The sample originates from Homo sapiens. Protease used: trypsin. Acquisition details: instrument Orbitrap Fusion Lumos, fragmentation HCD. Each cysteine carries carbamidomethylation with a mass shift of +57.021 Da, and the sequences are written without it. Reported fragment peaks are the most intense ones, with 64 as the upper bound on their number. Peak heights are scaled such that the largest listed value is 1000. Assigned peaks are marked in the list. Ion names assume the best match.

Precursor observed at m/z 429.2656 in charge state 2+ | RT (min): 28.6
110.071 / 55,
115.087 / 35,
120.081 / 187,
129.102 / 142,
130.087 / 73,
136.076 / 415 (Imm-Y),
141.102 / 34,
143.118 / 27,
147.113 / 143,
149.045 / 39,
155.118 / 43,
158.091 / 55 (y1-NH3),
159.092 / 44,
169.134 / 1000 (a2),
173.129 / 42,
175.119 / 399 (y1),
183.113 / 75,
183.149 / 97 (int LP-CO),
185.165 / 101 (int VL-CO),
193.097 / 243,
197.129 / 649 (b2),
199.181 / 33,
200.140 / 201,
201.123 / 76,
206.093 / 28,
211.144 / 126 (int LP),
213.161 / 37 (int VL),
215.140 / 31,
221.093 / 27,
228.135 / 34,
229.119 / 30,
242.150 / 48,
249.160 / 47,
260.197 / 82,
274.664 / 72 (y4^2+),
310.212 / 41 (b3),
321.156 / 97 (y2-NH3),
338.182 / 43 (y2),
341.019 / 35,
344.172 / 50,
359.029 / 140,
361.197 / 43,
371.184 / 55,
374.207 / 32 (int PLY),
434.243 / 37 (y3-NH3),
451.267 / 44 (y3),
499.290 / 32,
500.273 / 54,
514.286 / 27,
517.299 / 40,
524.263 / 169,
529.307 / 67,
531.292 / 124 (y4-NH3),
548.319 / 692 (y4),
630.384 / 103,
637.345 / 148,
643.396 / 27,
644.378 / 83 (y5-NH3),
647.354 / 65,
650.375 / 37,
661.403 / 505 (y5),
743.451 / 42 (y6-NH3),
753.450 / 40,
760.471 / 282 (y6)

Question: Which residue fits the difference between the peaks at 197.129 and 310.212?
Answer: Measured gap 113.083 versus residue mass 113.084: a match to leucine or isoleucine (L/I).

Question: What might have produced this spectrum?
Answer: PVLPLYR (very strong, 99%)

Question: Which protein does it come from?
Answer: Dynamin-binding protein (DNMBP, Q6XZF7), residues 474 to 480.

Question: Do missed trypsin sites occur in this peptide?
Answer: Zero missed sites.

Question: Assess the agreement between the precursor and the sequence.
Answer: theoretical_mz=429.2658; error=-0.5 ppm.